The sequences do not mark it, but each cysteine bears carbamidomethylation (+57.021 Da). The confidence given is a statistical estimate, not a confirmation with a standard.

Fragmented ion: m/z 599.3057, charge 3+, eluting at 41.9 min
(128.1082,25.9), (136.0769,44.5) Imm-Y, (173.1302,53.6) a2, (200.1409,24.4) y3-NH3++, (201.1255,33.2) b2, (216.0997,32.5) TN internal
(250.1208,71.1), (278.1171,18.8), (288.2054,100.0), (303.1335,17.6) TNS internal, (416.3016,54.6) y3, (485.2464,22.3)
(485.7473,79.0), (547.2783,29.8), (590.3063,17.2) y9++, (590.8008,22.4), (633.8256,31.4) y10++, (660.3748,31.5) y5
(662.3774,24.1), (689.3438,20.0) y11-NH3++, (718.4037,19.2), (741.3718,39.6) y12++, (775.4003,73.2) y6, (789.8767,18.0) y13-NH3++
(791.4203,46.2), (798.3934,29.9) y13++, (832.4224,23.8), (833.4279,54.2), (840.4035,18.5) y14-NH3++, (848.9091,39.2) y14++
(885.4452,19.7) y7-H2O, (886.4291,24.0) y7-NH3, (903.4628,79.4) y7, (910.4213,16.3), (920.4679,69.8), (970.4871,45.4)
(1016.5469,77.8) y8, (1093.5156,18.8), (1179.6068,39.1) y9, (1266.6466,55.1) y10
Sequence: VTNSQSYLQDEDLRK (very strong)
Theoretical neutral mass: 1794.8748 Da
Share of listed intensity explained: 56%
Backbone bonds with an ion: 10 of 14
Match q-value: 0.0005

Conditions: Proteolysis was carried out with trypsin. The fragmentation method was HCD, and the measurements were made on Orbitrap Fusion Lumos.